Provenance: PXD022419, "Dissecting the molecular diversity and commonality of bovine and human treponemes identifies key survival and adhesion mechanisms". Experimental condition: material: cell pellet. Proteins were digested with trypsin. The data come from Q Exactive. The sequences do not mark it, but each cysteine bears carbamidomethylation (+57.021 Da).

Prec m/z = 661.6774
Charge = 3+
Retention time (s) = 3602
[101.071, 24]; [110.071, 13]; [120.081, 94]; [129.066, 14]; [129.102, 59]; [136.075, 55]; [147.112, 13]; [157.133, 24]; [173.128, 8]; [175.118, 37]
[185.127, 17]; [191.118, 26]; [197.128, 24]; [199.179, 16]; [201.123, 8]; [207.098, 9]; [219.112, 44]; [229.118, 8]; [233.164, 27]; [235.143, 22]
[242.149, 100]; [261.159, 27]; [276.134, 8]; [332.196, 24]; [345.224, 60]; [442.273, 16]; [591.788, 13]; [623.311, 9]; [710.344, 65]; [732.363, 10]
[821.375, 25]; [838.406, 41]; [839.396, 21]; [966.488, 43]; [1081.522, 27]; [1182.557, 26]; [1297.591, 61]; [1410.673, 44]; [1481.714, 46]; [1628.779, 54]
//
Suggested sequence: GALLFALDTDKQSYDVAR - 99%
Mods: none; Theoretical neutral mass: 1982.0109 Da; Precursor mass error: -0.3 ppm; Explained intensity: 84%; Bonds covered: 14 of 17; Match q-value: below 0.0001; Precursor neutral mass: 1982.010 Da; Order not shown by the fragments: G1-A2, Y14-D15, V16-A17
Ions assigned: {"b3": 242.149, "F immonium": 120.081, "y6": 710.344, "y11": 1297.591, "y3": 345.224, "Y immonium": 136.075, "y14": 1628.779, "y13": 1481.714, "y12": 1410.673, "int. FA": 219.112, "y8": 966.488, "y7": 838.406, "y1": 175.118, "y9": 1081.522, "int. LF": 261.159, "int. LF-28": 233.164, "y10": 1182.557, "int. FA-28": 191.118, "y7-17": 821.375, "int. AL-28": 157.133, "a2": 101.071, "int. LFA": 332.196, "int. AL": 185.127, "b2": 129.066, "y10^2+": 591.788, "y13-18^2+": 732.363, "y5": 623.311, "int. LD-28": 201.123, "int. LD": 229.118}